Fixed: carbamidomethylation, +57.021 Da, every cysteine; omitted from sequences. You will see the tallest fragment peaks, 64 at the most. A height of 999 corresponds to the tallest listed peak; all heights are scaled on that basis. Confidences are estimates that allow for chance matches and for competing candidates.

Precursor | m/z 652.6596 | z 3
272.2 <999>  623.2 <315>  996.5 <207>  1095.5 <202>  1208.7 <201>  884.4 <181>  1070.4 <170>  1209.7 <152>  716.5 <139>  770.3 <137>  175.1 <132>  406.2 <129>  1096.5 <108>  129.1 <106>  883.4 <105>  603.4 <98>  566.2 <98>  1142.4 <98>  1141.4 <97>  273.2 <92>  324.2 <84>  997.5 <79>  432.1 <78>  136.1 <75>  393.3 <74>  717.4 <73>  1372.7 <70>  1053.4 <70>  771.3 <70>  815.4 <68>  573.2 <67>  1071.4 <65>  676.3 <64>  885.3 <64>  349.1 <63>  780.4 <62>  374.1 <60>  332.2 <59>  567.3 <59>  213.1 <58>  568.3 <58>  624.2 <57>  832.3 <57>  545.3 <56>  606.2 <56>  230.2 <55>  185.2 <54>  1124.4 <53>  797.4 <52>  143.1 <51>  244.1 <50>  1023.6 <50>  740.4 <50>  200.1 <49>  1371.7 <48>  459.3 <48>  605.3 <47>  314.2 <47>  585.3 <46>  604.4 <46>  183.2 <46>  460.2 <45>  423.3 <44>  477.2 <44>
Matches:
1. TKYPIIVAGENFGCGSSR (99%)
PTMs: only the fixed ones | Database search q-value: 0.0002 | Species: Trichodesmium erythraeum | Precursor neutral mass: 1954.957 Da | Stretches of unproven order: T1-K2, P4-I5, G9-E10
Labelled peaks:
  623.2 y6
  884.4 y8
  1070.4 y10
  716.5 b6
  770.3 y7
  175.1 y1
  406.2 y4
  603.4 b5
  566.2 y5
  1141.4 y11
  136.1 imm Y
  393.3 b3
  717.4 b6 M+1
  1372.7 b13-H2O
  1053.4 y10-NH3
  771.3 y7 M+1
  815.4 b7
  1071.4 y10 M+1
  885.3 y8 M+1
  349.1 y3
  332.2 y3-NH3
  213.1 b2-NH3
  624.2 y6 M+1
  606.2 y6-NH3
  230.2 b2
  797.4 b7-H2O
  244.1 y2-H2O
  605.3 y6-H2O
  604.4 b5 M+1

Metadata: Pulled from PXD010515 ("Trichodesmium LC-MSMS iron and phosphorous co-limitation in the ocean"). Sample origin: Trichodesmium erythraeum IMS101. Digestion enzyme: trypsin. Acquisition instrument: Orbitrap Fusion. MS2 resolution: low (0.5 m/z tolerance).